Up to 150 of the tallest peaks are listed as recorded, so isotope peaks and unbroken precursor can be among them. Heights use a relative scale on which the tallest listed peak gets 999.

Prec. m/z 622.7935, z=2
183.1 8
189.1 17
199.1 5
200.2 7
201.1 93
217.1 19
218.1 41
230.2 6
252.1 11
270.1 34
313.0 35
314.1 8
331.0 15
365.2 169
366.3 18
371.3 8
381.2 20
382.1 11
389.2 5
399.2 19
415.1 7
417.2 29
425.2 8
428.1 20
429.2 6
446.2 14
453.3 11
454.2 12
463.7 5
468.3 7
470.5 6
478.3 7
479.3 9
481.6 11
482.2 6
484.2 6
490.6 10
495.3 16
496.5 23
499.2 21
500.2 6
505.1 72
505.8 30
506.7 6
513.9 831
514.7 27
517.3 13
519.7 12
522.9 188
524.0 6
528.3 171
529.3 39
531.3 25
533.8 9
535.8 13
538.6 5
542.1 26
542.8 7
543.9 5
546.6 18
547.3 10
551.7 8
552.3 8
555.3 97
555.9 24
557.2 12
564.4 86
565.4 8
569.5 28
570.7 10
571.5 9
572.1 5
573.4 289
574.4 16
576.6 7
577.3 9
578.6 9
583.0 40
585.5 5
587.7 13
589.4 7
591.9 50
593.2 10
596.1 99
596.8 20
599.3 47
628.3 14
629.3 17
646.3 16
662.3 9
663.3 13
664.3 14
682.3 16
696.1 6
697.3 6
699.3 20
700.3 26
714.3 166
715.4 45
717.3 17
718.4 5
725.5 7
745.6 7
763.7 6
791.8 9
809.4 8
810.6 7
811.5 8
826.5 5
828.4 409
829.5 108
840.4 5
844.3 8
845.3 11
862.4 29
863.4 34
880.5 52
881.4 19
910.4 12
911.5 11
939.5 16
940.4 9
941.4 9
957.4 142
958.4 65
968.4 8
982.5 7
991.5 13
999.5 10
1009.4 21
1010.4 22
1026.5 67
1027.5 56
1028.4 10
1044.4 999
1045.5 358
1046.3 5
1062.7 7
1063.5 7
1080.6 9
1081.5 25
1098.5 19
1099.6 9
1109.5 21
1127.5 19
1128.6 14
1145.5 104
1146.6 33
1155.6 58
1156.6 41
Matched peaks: 218.1 y2 | 365.2 y3 | 528.3 y4 | 599.3 y5 | 714.3 y6 | 828.4 y7 | 957.4 y8 | 1044.4 y9 | 522.9 y9²⁺ | 1145.5 y10 | 573.4 y10²⁺ | 201.1 b2 | 417.2 b4 | 531.3 b5 | 880.5 b8 | 1026.5 y9-H2O | 513.9 y9-H2O²⁺ | 564.4 y10-H2O²⁺ | 270.1 b3-H2O | 699.3 b7-H2O | 700.3 b7-NH3 | 862.4 b8-H2O | 863.4 b8-NH3 | 1009.4 b9-H2O | 1010.4 b9-NH3 | 1081.5 b10-NH3 | 366.3 y3+i | 529.3 y4+i | 715.4 y6+i | 829.5 y7+i | 881.4 b8+i | 958.4 y8+i | 1045.5 y9+i | 1146.6 y10+i
Best hit: VTSENDAYFAK
ID confidence: 0.99
Runners-up: n/a
Modifications: none
Chemical formula: C55H81N13O20
Cleavages seen: 9 of 10
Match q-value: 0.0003
Protein match: Ribose-5-phosphate isomerase (mhp594, Q5ZZW3)
Organism: Mesomycoplasma hyopneumoniae
Residues the ladder does not order: A10-K11

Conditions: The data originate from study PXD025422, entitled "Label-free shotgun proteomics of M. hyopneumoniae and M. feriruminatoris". Organisms in this study: Mesomycoplasma hyopneumoniae 232 and Mycoplasma feriruminatoris. Protease: trypsin. Fragmentation by CID; spectra measured on LTQ Orbitrap Velos. MS2 resolution: low (0.5 m/z tolerance).